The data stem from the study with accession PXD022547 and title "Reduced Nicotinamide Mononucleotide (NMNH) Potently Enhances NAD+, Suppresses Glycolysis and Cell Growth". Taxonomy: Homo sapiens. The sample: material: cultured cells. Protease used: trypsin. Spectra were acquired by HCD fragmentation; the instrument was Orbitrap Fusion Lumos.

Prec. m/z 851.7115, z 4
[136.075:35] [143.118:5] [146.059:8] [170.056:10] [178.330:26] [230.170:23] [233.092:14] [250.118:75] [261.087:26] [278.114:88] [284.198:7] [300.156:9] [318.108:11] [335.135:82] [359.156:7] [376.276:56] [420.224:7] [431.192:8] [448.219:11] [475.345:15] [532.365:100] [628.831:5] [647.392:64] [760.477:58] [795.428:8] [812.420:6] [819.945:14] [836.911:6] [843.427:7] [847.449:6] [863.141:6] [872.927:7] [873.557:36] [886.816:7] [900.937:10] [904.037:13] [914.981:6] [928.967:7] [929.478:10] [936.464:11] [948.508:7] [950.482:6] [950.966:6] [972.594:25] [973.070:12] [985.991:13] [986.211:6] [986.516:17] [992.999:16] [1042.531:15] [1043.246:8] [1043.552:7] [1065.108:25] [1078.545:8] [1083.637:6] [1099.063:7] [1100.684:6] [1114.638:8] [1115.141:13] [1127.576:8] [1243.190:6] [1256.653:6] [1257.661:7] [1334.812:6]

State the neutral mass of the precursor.
By the relation M = (m/z − 1.00728) × 4, M is 3402.817 Da.

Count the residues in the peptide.
Its length is 27 residues.

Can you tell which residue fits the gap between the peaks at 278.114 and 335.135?
The interval measures 57.021 and matches glycine (G), residue mass 57.021.

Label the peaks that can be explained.
376.276 y(1)
475.345 y(2)
532.365 y(3)
647.392 y(4)
760.477 y(5)
873.557 y(6)
1100.684 y(8)
904.037 y(12)++
1065.108 y(15)++
1114.638 y(16)++
1243.190 y(18)++
948.508 y(22)+++
986.211 y(23)+++
278.114 b(2)
335.135 b(3)
448.219 b(4)
261.087 b(2)-NH3
318.108 b(3)-NH3
431.192 b(4)-NH3
250.118 a(2)
420.224 a(4)
847.449 p-NH3++++
284.198 GIL internal
300.156 LAD internal
359.156 TEQ internal
136.075 imm Y
230.170 intact tag
1115.141 y(16)++ iso1

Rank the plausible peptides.
#1 NYGILADATEQVGQHK(+229.16)DAYQVILDGVK(+229.16) (prob. 99%)

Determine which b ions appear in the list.
b2, b3 and b4.

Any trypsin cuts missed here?
1 missed, following K16.

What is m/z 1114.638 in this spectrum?
Ion y(16)++ is the peak at m/z 1114.638: the last 16 residues (VGQHKDAYQVILDGVK), charge 2+.